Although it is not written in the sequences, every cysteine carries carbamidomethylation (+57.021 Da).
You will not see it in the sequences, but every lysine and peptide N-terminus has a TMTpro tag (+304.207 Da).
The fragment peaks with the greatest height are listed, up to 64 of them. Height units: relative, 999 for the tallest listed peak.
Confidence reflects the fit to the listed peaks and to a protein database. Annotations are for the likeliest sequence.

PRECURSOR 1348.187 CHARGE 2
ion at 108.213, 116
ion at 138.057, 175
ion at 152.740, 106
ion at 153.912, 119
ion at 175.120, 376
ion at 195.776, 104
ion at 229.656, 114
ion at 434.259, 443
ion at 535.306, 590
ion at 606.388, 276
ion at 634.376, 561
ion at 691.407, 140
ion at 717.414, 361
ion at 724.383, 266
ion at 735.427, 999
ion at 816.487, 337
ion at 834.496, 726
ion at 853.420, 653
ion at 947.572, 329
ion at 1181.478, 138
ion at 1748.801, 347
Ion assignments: y(1) +R 175.120, y(6) 724.383, y(7) +E 853.420, y(16) 1748.801, b(1) +E 434.259, b(2) +T 535.306, b(3) +V 634.376, b(4) +T 735.427, b(5) +V 834.496, b(6) +L 947.572, b(4)-H2O 717.414, b(5)-H2O 816.487
First choice: ETVTVLPGASFFSSDESFAMIR
Confidence in the match: fairly confident
Mods: only the fixed ones | Elemental formula: C115[13C]7H188N26[15N]2O38S | Protein: Succinyl-CoA:3-ketoacid coenzyme A transferase 1, mitochondrial (Oxct1, Q9D0K2)

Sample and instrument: Material from Mus musculus was analysed. Sample conditions: material: medial prefrontal cortex. Peptides were generated by digestion with trypsin. Acquired on Orbitrap Fusion Lumos.